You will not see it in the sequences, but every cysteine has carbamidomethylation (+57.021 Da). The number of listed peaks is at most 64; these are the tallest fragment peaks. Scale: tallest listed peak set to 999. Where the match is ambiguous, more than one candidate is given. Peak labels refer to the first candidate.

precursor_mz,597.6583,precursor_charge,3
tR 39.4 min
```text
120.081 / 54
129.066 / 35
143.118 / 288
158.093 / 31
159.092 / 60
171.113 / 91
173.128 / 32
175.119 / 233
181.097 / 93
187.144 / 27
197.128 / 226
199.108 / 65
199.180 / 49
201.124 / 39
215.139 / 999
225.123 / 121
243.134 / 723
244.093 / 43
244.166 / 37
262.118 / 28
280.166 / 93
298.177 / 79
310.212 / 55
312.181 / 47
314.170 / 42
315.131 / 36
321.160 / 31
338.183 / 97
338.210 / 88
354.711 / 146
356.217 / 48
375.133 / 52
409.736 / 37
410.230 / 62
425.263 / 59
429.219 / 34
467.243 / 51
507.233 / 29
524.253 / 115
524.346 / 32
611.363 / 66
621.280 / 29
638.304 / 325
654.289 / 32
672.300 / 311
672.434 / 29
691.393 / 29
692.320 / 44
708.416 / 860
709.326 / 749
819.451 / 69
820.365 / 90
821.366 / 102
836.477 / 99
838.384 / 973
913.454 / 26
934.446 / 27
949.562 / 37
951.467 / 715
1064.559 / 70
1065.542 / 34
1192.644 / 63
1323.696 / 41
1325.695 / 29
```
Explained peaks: 143.12 [a2], 158.09 [y1-NH3], 171.11 [b2], 175.12 [y1], 244.09 [GAD internal], 280.17 [PTV-H2O internal], 298.18 [PTV internal], 312.18 [y2], 354.71 [y6++], 375.13 [MGAD internal], 409.74 [y7-H2O++], 410.23 [y7-NH3++], 425.26 [y3], 429.22 [PTVM internal], 611.36 [y5], 691.39 [y6-NH3], 708.42 [y6], 819.45 [y7-NH3], 836.48 [y7], 949.56 [y8], 1065.54 [b11-H2O], 1192.64 [y11], 1323.70 [y12]
Ranking: {"GIPTVMGADIQPSVLHR": 0.99}
Modified residues: none
Precursor mass error: +1.2 ppm
Matched intensity: 28%
Bond coverage: 10 of 16
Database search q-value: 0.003
Protein match: Phosphoenolpyruvate-dependent phosphotransferase system (ptsP, P37177)
Protein positions: 365-381
Organism: Escherichia coli
Termini: one end was not made by the enzyme
Order taken from the database: G1-I2, P3-V5, G7-D9, S13-V14

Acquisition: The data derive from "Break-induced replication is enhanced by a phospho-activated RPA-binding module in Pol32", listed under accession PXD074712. Species listed for the study: Escherichia coli and Saccharomyces cerevisiae. Conditions of this sample: material: recombinant Trx-Pol32 RBM (aa 248-264) fusion protein expressed in E. coli; treatment: in vitro kinase reaction with TAP-tagged Rim11. Enzyme used for proteolysis: trypsin. Fragmentation by HCD; spectra measured on Orbitrap Exploris 480.